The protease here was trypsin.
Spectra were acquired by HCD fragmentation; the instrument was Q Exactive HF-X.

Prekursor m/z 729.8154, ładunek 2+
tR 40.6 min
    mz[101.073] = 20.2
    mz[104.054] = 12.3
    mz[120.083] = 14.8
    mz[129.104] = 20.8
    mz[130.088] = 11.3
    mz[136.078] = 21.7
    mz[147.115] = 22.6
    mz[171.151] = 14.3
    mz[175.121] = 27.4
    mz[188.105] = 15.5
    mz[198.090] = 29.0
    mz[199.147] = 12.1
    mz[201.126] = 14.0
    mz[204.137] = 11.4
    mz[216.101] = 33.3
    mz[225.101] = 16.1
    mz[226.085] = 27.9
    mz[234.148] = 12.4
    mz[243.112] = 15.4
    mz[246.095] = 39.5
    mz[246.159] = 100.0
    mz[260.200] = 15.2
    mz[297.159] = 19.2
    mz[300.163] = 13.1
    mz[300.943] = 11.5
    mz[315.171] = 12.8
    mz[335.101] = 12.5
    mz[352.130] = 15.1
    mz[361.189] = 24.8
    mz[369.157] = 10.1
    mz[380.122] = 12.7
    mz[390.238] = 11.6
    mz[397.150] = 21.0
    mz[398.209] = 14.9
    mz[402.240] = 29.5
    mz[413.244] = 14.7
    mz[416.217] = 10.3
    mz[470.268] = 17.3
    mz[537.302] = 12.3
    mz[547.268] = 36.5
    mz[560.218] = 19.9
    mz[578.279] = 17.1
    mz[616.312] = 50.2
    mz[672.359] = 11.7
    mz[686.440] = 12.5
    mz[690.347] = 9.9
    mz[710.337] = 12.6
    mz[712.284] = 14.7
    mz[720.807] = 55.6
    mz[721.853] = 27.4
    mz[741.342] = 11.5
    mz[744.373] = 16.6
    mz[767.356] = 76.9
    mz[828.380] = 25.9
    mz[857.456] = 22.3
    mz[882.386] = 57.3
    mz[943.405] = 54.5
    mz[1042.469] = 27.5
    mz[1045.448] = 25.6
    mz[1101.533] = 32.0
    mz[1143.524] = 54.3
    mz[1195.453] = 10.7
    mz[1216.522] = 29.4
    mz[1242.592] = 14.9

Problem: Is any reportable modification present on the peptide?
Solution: No modifications to list.

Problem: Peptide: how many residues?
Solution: A total of 12 residues.

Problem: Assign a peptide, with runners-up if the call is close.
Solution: QNGNYDGYWDAR
Confidence: 99%

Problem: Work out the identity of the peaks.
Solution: 101.073 -> a1, 136.078 -> imm(Y), 175.121 -> y1, 225.101 -> b2-H2O, 226.085 -> b2-NH3, 243.112 -> b2, 246.159 -> y2, 361.189 -> y3, 397.150 -> b4-NH3, 547.268 -> y4, 560.218 -> b5-NH3, 710.337 -> y5, 720.807 -> precursor-H2O²⁺, 767.356 -> y6, 882.386 -> y7, 1045.448 -> y8, 1195.453 -> b10-H2O, 1216.522 -> y10

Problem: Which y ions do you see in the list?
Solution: y1, y2, y3, y4, y5, y6, y7, y8 and y10.

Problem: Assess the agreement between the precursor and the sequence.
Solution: Calculation gives m/z 729.8053, hence an error of +13.9 ppm.